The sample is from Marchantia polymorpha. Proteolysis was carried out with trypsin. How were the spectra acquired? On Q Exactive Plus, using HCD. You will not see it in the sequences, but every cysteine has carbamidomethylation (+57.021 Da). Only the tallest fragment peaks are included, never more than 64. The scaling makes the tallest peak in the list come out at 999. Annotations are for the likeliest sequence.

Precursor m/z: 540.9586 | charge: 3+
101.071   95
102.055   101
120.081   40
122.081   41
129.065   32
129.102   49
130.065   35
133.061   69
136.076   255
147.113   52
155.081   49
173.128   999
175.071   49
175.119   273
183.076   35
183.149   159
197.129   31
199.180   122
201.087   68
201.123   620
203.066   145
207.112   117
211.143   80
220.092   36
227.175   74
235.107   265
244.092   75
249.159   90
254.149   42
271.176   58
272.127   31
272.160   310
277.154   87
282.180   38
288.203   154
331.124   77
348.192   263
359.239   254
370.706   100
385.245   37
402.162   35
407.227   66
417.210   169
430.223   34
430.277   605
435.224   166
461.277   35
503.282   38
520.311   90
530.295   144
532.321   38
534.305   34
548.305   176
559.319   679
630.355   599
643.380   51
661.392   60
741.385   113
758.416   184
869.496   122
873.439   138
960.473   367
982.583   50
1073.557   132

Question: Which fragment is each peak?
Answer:
Imm-Q	101.07
Imm-E	102.06
Imm-Y	136.08
a2	173.13
internal SD-CO	175.07
y1	175.12
internal AE-H2O	183.08
internal LL-CO	199.18
internal AE	201.09
b2	201.12
internal SD	203.07
internal AY-CO	207.11
internal LL	227.18
internal AY	235.11
internal DQ	244.09
internal YL-CO	249.16
b3-H2O	254.15
y2-NH3	271.18
b3	272.16
internal YL	277.15
y2	288.20
internal SDQ	331.12
internal LAY	348.19
y3	359.24
y7-H2O²⁺	370.71
internal SDQA	402.16
a4	407.23
b4-H2O	417.21
y4	430.28
b4	435.22
internal LAYL	461.28
a5	520.31
b5-H2O	530.30
b5	548.31
y5	559.32
y6	630.36
b6-H2O	643.38
b6	661.39
y7-NH3	741.39
y7	758.42
y8	873.44
y9	960.47
y10	1073.56

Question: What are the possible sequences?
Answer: SLAYLLSDQAEAALR
ID confidence: firm

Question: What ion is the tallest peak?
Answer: It is a2 at m/z 173.128: the first 2 residues (SL), charge 1+, minus CO.

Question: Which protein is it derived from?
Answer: non-specific serine/threonine protein kinase (AXG93_723s1140, A0A176VD17), residues 425 to 439.

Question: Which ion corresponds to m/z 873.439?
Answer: What appears at m/z 873.439 is y8, namely the last 8 residues (DQAEAALR), charge 1+.

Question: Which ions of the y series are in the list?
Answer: y1, y2, y3, y4, y5, y6, y7, y8, y9 and y10.